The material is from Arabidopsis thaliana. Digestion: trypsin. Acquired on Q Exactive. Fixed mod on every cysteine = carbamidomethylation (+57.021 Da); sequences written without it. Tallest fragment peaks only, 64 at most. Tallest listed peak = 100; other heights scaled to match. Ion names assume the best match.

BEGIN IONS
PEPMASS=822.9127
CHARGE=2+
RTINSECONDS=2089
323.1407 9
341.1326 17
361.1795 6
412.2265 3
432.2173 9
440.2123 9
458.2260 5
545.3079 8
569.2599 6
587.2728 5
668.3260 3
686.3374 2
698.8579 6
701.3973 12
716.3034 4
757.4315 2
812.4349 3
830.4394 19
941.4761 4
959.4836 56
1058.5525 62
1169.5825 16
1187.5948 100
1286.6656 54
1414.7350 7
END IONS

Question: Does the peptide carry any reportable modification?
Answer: Yes, formylation on K9.

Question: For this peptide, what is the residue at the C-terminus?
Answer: Arginine, i.e. R.

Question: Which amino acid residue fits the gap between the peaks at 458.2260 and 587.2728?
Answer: Gap 129.0468: glutamate (E), residue mass 129.0426.

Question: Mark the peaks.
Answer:
- 432.2173: y4
- 545.3079: y5 +L
- 701.3973: y6 +K(fo)
- 830.4394: y7 +E
- 959.4836: y8 +E
- 1058.5525: y9 +V
- 1187.5948: y10 +E
- 1286.6656: y11 +V
- 1414.7350: y12 +Q
- 458.2260: b4
- 587.2728: b5 +E
- 686.3374: b6 +V
- 812.4349: y7-H2O
- 941.4761: y8-H2O
- 1169.5825: y10-H2O
- 698.8579: y12-H2O 2+
- 440.2123: b4-H2O
- 569.2599: b5-H2O
- 668.3260: b6-H2O

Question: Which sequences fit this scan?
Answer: ETQVEVEEK(fo)LAEGR
Confidence: 0.90

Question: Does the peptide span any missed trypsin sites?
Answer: Zero.

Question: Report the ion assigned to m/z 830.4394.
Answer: mz=830.4394; ion=y7; description=the last 7 residues (EKLAEGR), charge 1+

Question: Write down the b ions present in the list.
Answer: b4, b5 and b6.

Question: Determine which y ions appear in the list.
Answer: y4, y5, y6, y7, y8, y9, y10, y11 and y12.